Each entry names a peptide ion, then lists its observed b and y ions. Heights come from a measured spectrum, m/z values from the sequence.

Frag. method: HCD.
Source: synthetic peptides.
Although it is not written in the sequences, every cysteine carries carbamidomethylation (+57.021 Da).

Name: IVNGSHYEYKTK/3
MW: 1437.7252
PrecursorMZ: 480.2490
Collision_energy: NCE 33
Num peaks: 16
147.113 29 y1
213.160 24 b2
248.160 33 y2
376.255 5 y3
484.745 20 y7++
528.261 8 y8++
539.319 14 y4
556.772 26 y9++
608.315 3 b6
613.794 100 y10++
663.328 53 y11++
668.361 12 y5
831.425 23 y6
968.484 17 y7
1055.516 5 y8
1112.537 7 y9

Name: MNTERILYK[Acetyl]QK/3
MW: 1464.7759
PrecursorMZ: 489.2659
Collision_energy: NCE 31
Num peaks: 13
147.113 11 y1
246.091 9 b2
275.171 10 y2
304.674 1 y4++
445.277 12 y3
495.808 7 y7++
560.330 10 y8++
608.340 21 y4
610.854 63 y9++
632.282 2 b5
667.875 100 y10++
721.424 5 y5
745.366 2 b6

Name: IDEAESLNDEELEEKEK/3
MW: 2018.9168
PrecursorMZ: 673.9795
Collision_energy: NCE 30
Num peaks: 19
147.113 21 y1
229.118 100 b2
276.155 20 y2
358.161 32 b3
429.198 12 b4
558.241 14 b5
631.791 15 y10++
645.273 23 b6
731.849 15 y12++
758.357 32 b7
796.370 12 y13++
831.889 21 y14++
896.410 7 y15++
904.462 5 y7
953.924 12 y16++
1148.532 19 y9
1262.575 60 y10
1375.659 16 y11
1462.691 19 y12

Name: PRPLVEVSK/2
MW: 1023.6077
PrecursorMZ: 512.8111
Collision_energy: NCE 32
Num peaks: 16
147.113 39 y1
234.145 70 y2
254.161 37 b2
282.187 3 b5++
333.213 20 y3
346.708 24 b6++
396.242 6 b7++
439.758 4 b8++
462.256 7 y4
464.298 9 b4
561.324 3 y5
563.366 19 b5
692.409 100 b6
771.461 19 y7
791.477 43 b7
878.509 16 b8

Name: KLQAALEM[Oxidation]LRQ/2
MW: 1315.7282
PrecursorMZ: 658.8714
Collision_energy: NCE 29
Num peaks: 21
147.076 28 y1
242.186 50 b2
303.178 20 y2
370.245 46 b3
403.215 4 y6++
416.262 14 y3
441.282 34 b4
512.319 34 b5
538.282 14 y9++
563.297 28 y4
585.837 46 b10++
625.403 24 b6
692.340 62 y5
754.446 12 b7
805.424 64 y6
876.461 74 y7
901.481 4 b8
947.498 98 y8
1014.565 4 b9
1075.556 100 y9
1188.641 46 y10

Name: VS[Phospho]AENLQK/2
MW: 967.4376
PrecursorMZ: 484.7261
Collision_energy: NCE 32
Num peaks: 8
147.113 76 y1
267.074 24 b2
275.171 88 y2
388.255 48 y3
502.298 100 y4
631.341 77 y5
702.378 72 y6
869.376 49 y7

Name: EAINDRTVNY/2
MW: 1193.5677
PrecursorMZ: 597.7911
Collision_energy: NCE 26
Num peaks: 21
182.081 47 y1
201.087 48 b2
296.124 89 y2
314.171 12 b3
395.193 4 y3
400.698 2 b7++
428.214 2 b4
450.233 3 b8++
496.240 2 y4
497.751 16 y8++
507.254 17 b9++
533.270 2 y9++
543.241 1 b5
652.341 9 y5
767.368 17 y6
800.390 6 b7
881.411 100 y7
899.458 51 b8
994.495 26 y8
1013.501 14 b9
1065.532 2 y9

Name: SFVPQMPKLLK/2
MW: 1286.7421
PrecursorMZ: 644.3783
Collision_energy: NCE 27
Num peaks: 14
147.113 7 y1
235.108 55 b2
260.197 6 y2
334.176 13 b3
373.281 2 y3
477.794 100 y8++
527.328 18 y9++
598.429 9 y5
729.469 7 y6
857.528 4 y7
954.581 79 y8
1028.560 1 b9
1053.649 3 y9
1141.644 2 b10